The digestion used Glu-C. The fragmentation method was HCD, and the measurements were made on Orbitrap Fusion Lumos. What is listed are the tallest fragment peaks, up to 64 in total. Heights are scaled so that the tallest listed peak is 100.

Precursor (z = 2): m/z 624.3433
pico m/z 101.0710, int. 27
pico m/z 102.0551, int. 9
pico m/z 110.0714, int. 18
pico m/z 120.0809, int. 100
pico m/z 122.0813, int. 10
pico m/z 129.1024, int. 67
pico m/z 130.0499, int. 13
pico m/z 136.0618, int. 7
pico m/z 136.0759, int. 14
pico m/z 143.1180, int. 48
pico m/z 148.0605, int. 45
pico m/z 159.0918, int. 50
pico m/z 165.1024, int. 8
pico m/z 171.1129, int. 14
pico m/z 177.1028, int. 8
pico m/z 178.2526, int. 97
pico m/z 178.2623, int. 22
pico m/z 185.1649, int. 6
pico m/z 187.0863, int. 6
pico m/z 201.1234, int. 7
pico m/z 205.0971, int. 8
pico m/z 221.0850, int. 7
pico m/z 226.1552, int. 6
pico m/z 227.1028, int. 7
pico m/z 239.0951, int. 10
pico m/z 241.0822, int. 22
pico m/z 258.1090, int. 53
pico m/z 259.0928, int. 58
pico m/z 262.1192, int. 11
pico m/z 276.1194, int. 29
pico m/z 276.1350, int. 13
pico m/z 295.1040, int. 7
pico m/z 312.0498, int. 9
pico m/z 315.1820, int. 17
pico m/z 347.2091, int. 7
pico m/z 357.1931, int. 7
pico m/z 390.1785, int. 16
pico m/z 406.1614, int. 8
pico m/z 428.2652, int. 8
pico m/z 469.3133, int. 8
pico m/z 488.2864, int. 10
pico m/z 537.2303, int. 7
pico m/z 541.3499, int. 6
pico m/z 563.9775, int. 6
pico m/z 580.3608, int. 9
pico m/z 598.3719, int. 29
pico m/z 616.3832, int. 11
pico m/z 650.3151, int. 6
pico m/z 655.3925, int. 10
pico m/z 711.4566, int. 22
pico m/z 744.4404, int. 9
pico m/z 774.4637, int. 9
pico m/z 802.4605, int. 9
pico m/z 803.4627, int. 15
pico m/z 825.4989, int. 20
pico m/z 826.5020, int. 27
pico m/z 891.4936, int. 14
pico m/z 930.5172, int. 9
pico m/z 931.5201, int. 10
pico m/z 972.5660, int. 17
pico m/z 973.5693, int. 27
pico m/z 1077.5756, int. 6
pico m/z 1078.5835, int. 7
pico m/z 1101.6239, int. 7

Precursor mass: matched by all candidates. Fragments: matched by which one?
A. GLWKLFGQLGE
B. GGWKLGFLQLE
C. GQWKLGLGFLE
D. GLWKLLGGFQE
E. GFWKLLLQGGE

The answer is D. Matches (b and y ions) = 9 for A, 1 for B, 1 for C, 12 for D and 2 for E.

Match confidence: 0.99
Identified fragments: 148.0605 (y1); 276.1194 (y2); 537.2303 (y5); 650.3151 (y6); 891.4936 (y8); 1077.5756 (y9); 171.1129 (b2); 357.1931 (b3); 598.3719 (b5); 711.4566 (b6); 825.4989 (b8); 972.5660 (b9); 130.0499 (y1-H2O); 258.1090 (y2-H2O); 259.0928 (y2-NH3); 406.1614 (y3-NH3); 580.3608 (b5-H2O); 143.1180 (a2); 177.1028 (internal GF-CO); 205.0971 (internal GF); 262.1192 (internal GGF); 276.1350 (internal FQ); 315.1820 (internal WK); 390.1785 (internal GGFQ); 428.2652 (internal LWK); 541.3499 (internal LWKL); 101.0710 (imm Q); 102.0551 (imm E); 120.0809 (imm F); 159.0918 (imm W); 1078.5835 (y9 iso1)